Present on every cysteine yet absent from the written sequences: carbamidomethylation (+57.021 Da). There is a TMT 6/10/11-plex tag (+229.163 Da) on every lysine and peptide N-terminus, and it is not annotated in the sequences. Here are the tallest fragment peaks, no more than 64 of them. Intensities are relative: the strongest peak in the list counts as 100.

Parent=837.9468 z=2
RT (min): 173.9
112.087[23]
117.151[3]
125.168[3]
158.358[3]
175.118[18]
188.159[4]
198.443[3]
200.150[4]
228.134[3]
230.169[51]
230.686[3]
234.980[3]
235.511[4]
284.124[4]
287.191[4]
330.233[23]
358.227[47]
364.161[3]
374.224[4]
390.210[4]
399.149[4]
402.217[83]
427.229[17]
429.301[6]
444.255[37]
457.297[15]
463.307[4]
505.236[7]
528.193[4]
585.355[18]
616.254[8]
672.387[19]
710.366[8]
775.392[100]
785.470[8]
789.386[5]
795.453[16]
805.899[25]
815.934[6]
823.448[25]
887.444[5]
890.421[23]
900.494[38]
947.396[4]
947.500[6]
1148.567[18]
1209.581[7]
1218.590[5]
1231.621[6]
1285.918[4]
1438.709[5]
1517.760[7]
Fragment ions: 775.392 y7, 230.169 whole tag, 358.227 b1, 900.494 b6, 444.255 y4, 112.087 imm. R-NH3, 330.233 a1, 890.421 y8, 672.387 b4, 175.118 y1, 585.355 b3, 427.229 y4-NH3, 457.297 b2, 785.470 b5, 429.301 a2, 1218.590 y11, 228.134 int(VQ)
Ranked matches:
  QVQSIN(deam)TTEPTAR, high, 99%
PTMs: deamidation on N6
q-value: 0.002
From protein: Uncharacterized protein (CHLRE_12g517050v5, A8J6A9)
Protein positions: 131-143
Precursor neutral mass: 1673.879 Da
Residues whose order the peaks leave open: T7-E9, P10-A12

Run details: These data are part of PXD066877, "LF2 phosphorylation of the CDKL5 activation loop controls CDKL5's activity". Source species: Chlamydomonas reinhardtii. Sample conditions: method: TMT 6-plex, Q Exactive Plus. Protease: trypsin. Fragmentation was carried out by HCD.